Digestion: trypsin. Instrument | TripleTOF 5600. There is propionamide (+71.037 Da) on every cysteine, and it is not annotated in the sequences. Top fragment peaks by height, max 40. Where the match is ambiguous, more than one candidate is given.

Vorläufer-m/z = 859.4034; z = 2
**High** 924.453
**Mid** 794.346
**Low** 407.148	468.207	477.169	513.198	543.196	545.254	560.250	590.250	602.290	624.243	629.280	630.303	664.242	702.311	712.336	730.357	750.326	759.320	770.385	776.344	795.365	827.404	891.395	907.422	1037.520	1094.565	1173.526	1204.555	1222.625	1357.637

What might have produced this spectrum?
#1 GFSGM[Oxidation]QGLPGPAGPSGER: 99%

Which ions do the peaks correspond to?
- b_6-CH4SO, 560.250
- y_6, 602.290
- b_6, 624.243
- b_7-NH3, 664.242
- b_8-CH4SO, 730.357
- y_8, 770.385
- b_8-H2O, 776.344
- b_8, 794.346
- y_9, 827.404
- b_9, 891.395
- y_10-NH3, 907.422
- y_10, 924.453
- y_11, 1037.520
- y_12, 1094.565
- b_13, 1173.526
- y_13, 1222.625
- b_15, 1357.637

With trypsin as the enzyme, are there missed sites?
Missed cleavages: none.

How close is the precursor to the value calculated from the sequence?
Calculated m/z 859.4018 implies an error of +1.9 ppm.

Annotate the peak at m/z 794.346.
m/z 794.346 is assigned as b_8, that is, the first 8 residues (GFSGMQGL), charge 1+.